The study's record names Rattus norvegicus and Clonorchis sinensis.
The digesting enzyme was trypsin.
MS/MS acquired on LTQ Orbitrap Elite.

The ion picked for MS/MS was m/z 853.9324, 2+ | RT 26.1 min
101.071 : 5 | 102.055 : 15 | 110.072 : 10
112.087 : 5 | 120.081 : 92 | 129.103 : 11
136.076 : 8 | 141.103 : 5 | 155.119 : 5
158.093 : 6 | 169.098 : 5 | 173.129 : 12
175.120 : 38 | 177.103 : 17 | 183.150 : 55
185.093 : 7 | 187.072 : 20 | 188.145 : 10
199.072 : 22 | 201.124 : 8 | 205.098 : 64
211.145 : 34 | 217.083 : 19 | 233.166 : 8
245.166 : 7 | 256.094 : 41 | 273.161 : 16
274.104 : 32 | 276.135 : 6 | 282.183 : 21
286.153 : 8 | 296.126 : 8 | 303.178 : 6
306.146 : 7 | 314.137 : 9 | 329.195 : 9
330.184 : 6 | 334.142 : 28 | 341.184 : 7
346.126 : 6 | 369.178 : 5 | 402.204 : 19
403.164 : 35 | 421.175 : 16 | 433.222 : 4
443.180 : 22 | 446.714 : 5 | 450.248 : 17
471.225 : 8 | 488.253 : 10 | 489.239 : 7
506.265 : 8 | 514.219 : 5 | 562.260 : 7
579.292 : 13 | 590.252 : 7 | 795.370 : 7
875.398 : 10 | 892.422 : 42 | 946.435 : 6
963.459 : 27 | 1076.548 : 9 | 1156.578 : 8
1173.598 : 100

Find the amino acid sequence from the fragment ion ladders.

Since the precursor at m/z 853.9324 has charge 2+, its neutral mass is 1705.850 Da.

y fragments, read from the C-terminus, starting with one water and one proton (19.018):
y1 175.120: +156.102 = R
y2 303.178: +128.058 = Q
y3 450.248: +147.070 = F
y4 579.292: +129.044 = E
y6 795.370: +216.078 = possibly D + T, or E + S
y7 892.422: +97.052 = P
y8 963.459: +71.037 = A
y9 1076.548: +113.089 = L/I
y10 1173.598: +97.050 = P
What remains between the final y ion and the whole peptide (MH+)? 533.26 = a stretch of undetermined residues

b series, N-terminal residue first, counted from a proton (1.007):
b2 205.098: +204.091 = possibly F + G
b3 334.142: +129.044 = E
b4 421.175: +87.033 = S

b 421.175 plus y 1173.598 differs from the neutral mass plus two protons by 113.09 = L/I

From these steps alone: [gap 204.091]ESLPLAP[gap 216.078]EFQR. Read L as L or I.

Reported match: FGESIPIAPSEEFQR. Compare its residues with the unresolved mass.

FG accounts for the 204.091 gap (calc. 204.090).
SE accounts for the 216.078 gap (calc. 216.075).
Whole peptide: calculated 1705.831 Da, measured 1705.850.

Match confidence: confident
Ion assignments: 1173.598: y(10) | 120.081: F immonium | 205.098: b(2) | 183.150: int. IP-CO | 892.422: y(7) | 256.094: int. GES-H2O | 175.120: y(1) | 403.164: b(4)-H2O | 211.145: int. IP | 274.104: int. GES | 334.142: b(3) | 963.459: y(8) | 443.180: int. PSEE | 199.072: int. ES-H2O | 282.183: int. PIA | 187.072: int. GE | 217.083: int. ES | 450.248: y(3) | 177.103: a(2) | 421.175: b(4) | 102.055: E immonium | 579.292: y(4) | 173.129: int. SI-CO | 875.398: y(7)-NH3 | 1076.548: y(9) | 314.137: int. PSE | 1156.578: y(10)-NH3 | 296.126: int. PSE-H2O | 286.153: y(2)-NH3 | 201.124: int. SI | 185.093: int. PS | 590.252: int. PSEEF | 306.146: a(3) | 562.260: y(4)-NH3 | 795.370: y(6) | 303.178: y(2) | 158.093: y(1)-NH3 | 346.126: int. SEE | 276.135: int. FQ | 946.435: y(8)-NH3 | 169.098: int. AP | 446.714: y(7)^2+ | 141.103: int. AP-CO | 112.087: R-NH3 immonium | 101.071: Q immonium | 433.222: y(3)-NH3